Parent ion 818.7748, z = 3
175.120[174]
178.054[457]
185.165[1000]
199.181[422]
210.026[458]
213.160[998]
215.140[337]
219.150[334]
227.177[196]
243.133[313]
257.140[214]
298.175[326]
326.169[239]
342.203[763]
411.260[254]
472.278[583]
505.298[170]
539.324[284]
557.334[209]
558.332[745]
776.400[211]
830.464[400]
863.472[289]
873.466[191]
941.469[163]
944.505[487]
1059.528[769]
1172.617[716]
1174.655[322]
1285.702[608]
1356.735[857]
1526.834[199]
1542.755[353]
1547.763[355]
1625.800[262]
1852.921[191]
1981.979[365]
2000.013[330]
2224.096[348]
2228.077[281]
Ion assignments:
a2	185.165
internal-LI-CO	199.181
b2	213.160
internal-IT	215.140
internal-LI	227.177
internal-LE	243.133
internal-PVE	326.169
b3	342.203
y4	505.298
y7	830.464
y8	944.505
y9	1059.528
y10	1172.617
y11	1285.702
y12	1356.735
y14	1526.834
y19	2000.013
Potential peptides:
1. VLEITSNGNGLALIDNPVETEKK | 0.99
Elemental formula: C106H180N28O38
Calculated mass: 2453.3013 Da
Explained intensity: 54%
Backbone bonds with an ion: 11 of 22
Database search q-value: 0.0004
Species: Saccharomyces cerevisiae
Neutral mass: 2453.303 Da
Order not fixed by the main ion series: V1-L2, T5-N9, G10-L11, P17-E19, T20-K23

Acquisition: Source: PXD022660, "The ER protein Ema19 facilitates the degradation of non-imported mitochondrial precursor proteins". The study covers Chlamydomonas reinhardtii and Saccharomyces cerevisiae. Experimental condition: material: cell lysate; medium: full medium with 2% glucose; extract: GFP-Trap co-immunoprecipitation, on-bead tryptic digest. Digestion protease: trypsin. Tandem mass spectra were obtained on Q Exactive HF. Note that fragments of known charge are reported as if singly charged.